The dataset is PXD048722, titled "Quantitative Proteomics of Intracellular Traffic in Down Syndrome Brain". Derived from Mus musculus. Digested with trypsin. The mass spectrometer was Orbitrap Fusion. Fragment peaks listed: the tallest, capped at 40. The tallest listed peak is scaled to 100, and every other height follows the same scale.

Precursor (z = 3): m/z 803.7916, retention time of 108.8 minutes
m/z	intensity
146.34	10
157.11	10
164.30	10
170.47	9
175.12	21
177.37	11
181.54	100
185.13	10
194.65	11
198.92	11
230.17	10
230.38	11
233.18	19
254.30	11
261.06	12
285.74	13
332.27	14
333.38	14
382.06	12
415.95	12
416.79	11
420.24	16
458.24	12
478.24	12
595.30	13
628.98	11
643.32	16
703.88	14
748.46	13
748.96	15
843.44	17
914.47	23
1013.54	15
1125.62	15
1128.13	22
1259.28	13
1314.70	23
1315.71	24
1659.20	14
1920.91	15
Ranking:
1) [TMTpro]-DSGK[TMTpro]VTTVVATVGQGPER, 90%
Calculated monoisotopic mass: 2408.3520 Da | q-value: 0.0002 | Taxon: Mus musculus
Labelled peaks:
mz,ion
175.12,y1
458.24,y4
643.32,y6
843.44,y8
914.47,y9
1013.54,y10
1314.70,y13
420.24,b1
748.46,b9++
157.11,y1-H2O
748.96,b9++ 13C
1315.71,y13 13C